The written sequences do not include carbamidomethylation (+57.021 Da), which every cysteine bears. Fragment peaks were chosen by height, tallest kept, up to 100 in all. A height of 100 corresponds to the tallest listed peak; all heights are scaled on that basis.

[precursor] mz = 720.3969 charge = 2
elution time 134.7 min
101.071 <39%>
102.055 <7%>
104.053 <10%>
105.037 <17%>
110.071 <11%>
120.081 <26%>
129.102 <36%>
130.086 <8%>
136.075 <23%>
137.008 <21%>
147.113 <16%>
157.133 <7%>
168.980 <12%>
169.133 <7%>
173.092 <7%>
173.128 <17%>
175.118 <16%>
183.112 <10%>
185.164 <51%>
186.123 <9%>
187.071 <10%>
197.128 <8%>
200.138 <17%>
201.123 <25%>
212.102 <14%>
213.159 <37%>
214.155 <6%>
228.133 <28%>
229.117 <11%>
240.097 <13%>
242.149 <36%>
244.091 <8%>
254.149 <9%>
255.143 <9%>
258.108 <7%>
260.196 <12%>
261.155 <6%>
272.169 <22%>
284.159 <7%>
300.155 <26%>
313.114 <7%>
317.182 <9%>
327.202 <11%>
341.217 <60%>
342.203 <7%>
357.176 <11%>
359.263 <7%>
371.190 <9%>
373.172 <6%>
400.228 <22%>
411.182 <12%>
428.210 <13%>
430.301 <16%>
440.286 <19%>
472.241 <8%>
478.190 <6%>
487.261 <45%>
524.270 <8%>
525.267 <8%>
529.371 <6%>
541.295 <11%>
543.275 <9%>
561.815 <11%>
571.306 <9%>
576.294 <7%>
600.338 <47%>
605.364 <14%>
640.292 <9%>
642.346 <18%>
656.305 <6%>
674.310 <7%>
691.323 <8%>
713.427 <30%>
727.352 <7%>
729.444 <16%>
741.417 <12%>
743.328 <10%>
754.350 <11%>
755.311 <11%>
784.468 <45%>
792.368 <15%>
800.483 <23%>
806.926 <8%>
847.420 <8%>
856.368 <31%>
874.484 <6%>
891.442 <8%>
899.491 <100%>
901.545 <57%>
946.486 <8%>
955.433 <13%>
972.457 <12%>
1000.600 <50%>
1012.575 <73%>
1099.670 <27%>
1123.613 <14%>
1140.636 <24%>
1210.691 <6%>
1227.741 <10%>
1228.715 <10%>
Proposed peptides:
1) ADIQLDALLSGAPR, secure
Monoisotopic mass: 1438.7780 Da; Matched intensity: 34%; Stretches of unproven order: A1-D2, G11-A12
Assigned peaks: imm(Q) = 101.071; y1 = 175.118; b2 = 187.071; y2-NH3 = 255.143; y2 = 272.169; b3 = 300.155; int DIQ = 357.176; y4 = 400.228; b4-NH3 = 411.182; b4 = 428.210; y5 = 487.261; b5-NH3 = 524.270; b5 = 541.295; y11-H2O 2+ = 561.815; y6 = 600.338; y7 = 713.427; b7 = 727.352; y8 = 784.468; y9 = 899.491; y10 = 1012.575; y11-NH3 = 1123.613; y11 = 1140.636
Likely interfering peptide: IVQVVTAEAVAVLK [z=2] - y1 = 147.113; b2 = 213.159; y2 = 260.196; b3 = 341.217; y3 = 359.263; y4 = 430.301; b4 = 440.286; y5 = 529.371; y7 = 729.444; y8 = 800.483; y10 = 1000.600; y11 = 1099.670

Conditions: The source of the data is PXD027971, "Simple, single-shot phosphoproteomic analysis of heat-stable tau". The study's record names Macaca mulatta and Rattus norvegicus. Recorded for this sample: material: dorsolateral prefrontal cortex; time: 15.5 years of age; age group: young; extract: heat-stable fraction, total lysate (unenriched). The protein sample was treated with trypsin for digestion. Instrument for these spectra: Q Exactive.